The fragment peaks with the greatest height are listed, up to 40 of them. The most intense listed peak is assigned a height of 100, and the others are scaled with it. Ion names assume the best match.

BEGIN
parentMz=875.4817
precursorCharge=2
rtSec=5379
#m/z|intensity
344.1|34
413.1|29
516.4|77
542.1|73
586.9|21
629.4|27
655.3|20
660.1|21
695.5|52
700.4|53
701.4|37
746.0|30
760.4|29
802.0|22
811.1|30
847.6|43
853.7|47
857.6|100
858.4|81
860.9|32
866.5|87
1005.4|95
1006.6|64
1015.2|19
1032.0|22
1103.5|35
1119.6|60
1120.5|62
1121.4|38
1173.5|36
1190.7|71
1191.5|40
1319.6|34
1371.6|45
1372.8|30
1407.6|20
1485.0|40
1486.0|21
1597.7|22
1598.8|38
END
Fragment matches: no ion series assigned
Interpretation: none found
Precursor neutral mass: 1748.949 Da

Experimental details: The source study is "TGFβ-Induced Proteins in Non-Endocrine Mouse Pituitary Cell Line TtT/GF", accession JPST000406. Species sampled: Mus musculus. Sample conditions: strain: TtT/GF; material: cultured cells; silac mix: vehicle (light) and SB431542 TGFβ receptor I inhibitor (heavy); fraction: fraction 8. Proteolysis: trypsin. MS instrument: LTQ Orbitrap. Low-resolution MS/MS; allow 0.5 m/z on fragment masses.